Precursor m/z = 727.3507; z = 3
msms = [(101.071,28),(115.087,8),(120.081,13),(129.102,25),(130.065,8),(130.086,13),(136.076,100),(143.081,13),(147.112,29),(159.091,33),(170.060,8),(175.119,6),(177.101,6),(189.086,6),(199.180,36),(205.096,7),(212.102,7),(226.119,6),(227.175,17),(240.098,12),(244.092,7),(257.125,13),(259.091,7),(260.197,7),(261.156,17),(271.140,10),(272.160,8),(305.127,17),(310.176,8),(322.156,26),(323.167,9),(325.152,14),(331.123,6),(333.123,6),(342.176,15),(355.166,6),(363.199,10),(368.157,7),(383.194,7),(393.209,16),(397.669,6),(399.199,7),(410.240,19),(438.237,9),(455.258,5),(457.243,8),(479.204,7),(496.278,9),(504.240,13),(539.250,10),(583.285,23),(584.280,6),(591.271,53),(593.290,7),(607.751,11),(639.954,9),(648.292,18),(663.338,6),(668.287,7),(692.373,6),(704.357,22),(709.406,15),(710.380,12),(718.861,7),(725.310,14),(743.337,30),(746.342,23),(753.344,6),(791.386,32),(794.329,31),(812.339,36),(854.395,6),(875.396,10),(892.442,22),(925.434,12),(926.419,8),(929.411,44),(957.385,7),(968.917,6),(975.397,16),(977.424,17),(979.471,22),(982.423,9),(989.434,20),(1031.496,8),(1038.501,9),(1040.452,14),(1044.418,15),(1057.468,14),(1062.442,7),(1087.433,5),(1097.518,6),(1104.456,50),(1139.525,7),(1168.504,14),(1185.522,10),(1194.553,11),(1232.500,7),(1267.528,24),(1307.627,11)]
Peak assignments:
101.071 immonium Q
129.102 y1-H2O
130.086 y1-NH3
136.076 immonium Y
147.112 y1
199.180 a2
227.175 b2
261.156 y2
331.123 internal SNE
504.240 y4
591.271 y5
668.287 internal PPQTDE
704.357 y6
791.386 y7
892.442 y8
968.917 y18-NH3 2+
977.424 y18 2+
979.471 y9
1038.501 b10
Candidate sequences:
#1 IIPPQTDEGSYSTSISNENK | secure, 99%
Modifications: none | Monoisotopic mass: 2179.0281 Da | Error: +1.0 ppm | Share of listed intensity explained: 32% | Bonds covered: 10 of 19 | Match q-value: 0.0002 | Residues the ladder does not order: P3-S10, N17-E18

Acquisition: The proteins were cleaved with trypsin. Frag. method: HCD.